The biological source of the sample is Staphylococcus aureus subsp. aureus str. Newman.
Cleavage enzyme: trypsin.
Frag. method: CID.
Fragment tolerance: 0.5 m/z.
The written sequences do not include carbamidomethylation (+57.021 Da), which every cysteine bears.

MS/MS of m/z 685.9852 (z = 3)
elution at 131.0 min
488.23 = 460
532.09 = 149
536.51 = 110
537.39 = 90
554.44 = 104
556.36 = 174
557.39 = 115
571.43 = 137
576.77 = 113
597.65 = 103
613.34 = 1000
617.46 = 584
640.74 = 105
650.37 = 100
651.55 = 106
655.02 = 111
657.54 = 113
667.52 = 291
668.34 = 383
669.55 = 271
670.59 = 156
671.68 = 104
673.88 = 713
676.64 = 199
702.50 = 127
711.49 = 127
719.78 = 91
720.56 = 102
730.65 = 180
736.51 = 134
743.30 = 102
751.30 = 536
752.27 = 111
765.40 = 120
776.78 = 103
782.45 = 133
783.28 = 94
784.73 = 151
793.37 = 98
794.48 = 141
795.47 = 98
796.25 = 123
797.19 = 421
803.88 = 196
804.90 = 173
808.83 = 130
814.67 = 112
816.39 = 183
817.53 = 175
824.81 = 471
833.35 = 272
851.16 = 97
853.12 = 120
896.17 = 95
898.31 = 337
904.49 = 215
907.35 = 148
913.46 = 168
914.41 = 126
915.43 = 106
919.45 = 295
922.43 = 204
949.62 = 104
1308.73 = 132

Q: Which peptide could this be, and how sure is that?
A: VLDNEMMFDGSSIEGFVR(+10)
ID confidence: high

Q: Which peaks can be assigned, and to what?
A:
ion	m/z
y4	488.23
b5	571.43
b10^2+	576.77
y5	617.46
b6	702.50
b13^2+	720.56
y6	730.65
y13^2+	743.30
b7-NH3	816.39
b7	833.35
y8	904.49
y16^2+	922.43

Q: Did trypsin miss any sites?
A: No, none.

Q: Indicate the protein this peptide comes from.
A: Glutamine synthetase (glnA, P0A040), residues 47 to 64; the same sequence is also encoded elsewhere (other genes: 5).

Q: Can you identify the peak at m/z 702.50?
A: Identity of m/z 702.50: b6 - the first 6 residues (VLDNEM), charge 1+.

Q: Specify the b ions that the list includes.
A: b5, b6, b7, b10 and b13.